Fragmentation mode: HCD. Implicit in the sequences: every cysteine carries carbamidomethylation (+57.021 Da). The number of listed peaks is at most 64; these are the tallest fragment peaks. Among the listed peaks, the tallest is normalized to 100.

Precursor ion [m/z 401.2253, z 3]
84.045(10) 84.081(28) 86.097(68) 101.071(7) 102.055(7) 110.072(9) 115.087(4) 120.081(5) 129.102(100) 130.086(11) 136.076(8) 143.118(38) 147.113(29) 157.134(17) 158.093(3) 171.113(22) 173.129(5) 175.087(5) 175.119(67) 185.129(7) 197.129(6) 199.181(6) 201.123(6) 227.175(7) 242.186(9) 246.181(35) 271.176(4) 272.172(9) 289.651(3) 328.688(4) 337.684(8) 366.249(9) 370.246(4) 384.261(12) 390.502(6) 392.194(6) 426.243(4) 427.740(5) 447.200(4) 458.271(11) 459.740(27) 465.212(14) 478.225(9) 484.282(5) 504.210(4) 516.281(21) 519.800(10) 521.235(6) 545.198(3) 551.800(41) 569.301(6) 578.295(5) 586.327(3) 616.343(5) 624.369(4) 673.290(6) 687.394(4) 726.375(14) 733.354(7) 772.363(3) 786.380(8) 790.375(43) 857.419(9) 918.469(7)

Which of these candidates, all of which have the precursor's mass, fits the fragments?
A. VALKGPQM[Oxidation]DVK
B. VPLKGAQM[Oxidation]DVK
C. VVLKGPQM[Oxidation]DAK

A.

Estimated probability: 99%
Fragment ions:
129.102 → y1-H2O
86.097 → imm L/I
790.375 → y7
551.800 → y10(2+)
143.118 → a2
246.181 → y2
147.113 → y1
84.081 → imm K-NH3
459.740 → y8(2+)
171.113 → b2
516.281 → y9(2+)
157.134 → int AL-CO
726.375 → y7-CH4SO
130.086 → y1-NH3
519.800 → y10-CH4SO(2+)
84.045 → imm Q-NH3
242.186 → int LK
101.071 → imm Q
733.354 → y6
185.129 → int AL
918.469 → y8
427.740 → y8-CH4SO(2+)
484.282 → y9-CH4SO(2+)
370.246 → int ALKG
772.363 → y7-H2O